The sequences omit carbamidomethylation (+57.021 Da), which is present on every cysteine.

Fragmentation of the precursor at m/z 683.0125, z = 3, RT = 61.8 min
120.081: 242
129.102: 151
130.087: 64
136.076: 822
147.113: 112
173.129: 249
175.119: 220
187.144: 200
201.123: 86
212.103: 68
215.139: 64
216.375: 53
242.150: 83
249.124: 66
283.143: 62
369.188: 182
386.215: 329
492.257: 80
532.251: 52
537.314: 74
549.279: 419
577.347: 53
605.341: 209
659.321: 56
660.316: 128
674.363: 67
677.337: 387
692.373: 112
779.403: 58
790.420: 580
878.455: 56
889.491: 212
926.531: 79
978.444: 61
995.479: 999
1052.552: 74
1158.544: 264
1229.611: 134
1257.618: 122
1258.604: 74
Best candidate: RAYTLSSTDYVLQYPNR (prob. 99%)
Elemental formula: C91H139N25O29; Calculated mass: 2046.0171 Da; Precursor mass error: -0.7 ppm; Explained intensity: 85%; Backbone bonds with an ion: 11 of 16; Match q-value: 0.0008; Neutral mass: 2046.016 Da; Stretches of unproven order: R1-T4, T8-D9, P15-N16
Interpreted peaks:
- 136.076: imm. Y
- 173.129: int LS-CO
- 175.119: y(1)
- 187.144: int TL-CO
- 201.123: int LS
- 212.103: int PN
- 215.139: int TL
- 242.150: int LQ
- 369.188: y(3)-NH3
- 386.215: y(3)
- 492.257: b(4)
- 532.251: y(4)-NH3
- 549.279: y(4)
- 577.347: a(5)
- 605.341: b(5)
- 660.316: y(5)-NH3
- 674.363: b(6)-H2O
- 677.337: y(5)
- 692.373: b(6)
- 779.403: b(7)
- 790.420: y(6)
- 889.491: y(7)
- 978.444: b(9)-NH3
- 995.479: b(9)
- 1052.552: y(8)
- 1158.544: b(10)
- 1229.611: a(11)
- 1257.618: b(11)

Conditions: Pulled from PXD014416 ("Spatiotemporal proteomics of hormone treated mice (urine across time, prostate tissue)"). Derived from Mus musculus. Digestion: trypsin. For these measurements the instrument was Q Exactive and fragmentation was done by HCD.